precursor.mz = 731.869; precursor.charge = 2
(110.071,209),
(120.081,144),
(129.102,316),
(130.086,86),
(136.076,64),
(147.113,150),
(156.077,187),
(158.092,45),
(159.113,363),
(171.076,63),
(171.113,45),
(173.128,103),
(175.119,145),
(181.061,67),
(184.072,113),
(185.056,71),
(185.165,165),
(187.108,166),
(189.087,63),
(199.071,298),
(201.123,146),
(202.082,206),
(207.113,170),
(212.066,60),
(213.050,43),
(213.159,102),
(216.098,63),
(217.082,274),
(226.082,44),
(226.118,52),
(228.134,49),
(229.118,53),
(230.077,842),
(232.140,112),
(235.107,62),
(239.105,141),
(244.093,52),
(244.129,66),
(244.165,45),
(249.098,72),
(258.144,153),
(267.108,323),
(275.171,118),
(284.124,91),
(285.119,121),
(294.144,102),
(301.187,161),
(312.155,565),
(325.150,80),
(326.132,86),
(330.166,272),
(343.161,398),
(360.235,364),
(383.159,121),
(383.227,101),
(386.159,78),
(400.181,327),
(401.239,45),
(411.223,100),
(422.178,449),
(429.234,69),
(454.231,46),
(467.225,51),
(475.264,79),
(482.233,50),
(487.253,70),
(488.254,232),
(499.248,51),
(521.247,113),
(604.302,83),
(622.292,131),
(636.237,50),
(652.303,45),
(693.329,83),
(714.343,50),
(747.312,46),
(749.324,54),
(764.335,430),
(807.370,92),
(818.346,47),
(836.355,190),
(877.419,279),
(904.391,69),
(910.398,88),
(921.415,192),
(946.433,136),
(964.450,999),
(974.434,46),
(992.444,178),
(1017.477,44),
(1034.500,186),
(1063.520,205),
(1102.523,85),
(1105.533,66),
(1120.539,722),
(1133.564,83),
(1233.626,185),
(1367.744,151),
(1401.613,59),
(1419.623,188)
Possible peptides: {"ESIVLNNATVHEH": "high, 99%"}
Mods: none
Elemental formula: C62H99N19O22
Calculated monoisotopic mass: 1461.7212 Da
Intensity explained: 26%
Bonds covered: 11 of 12
Source protein: Mannose-1-phosphate guanyltransferase alpha (LOC118277452, A0A2H1WMW3)
Location: 314-326
Taxon: Spodoptera frugiperda
Observed mass: 1461.723 Da
Cleavage: one end was not made by the enzyme
Marked peaks: 156.077 (y1), 285.119 (y2), 422.178 (y3), 521.247 (y4), 622.292 (y5), 693.329 (y6), 807.370 (y7), 921.415 (y8), 1034.500 (y9), 1133.564 (y10), 217.082 (b2), 330.166 (b3), 429.234 (b4), 267.108 (y2-H2O), 904.391 (y8-NH3), 1017.477 (y9-NH3), 199.071 (b2-H2O), 312.155 (b3-H2O), 411.223 (b4-H2O), 189.087 (a2), 401.239 (a4), 467.225 (int. TVHE), 110.071 (immonium H)

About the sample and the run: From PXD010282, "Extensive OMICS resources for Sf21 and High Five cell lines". Organisms in this study: Spodoptera frugiperda and Trichoplusia ni. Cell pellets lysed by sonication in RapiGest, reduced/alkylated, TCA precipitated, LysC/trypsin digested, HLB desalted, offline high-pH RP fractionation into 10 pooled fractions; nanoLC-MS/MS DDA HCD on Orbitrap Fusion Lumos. The sample: strain: Sf21; material: cells; extract: tryptic peptides, high pH reversed-phase prefractionated; method: MaxQuant Andromeda peak list, HCD FTMS. Proteolytic enzyme: trypsin. Processing: isotope clusters collapsed and converted to charge 1; other peaks left as measured.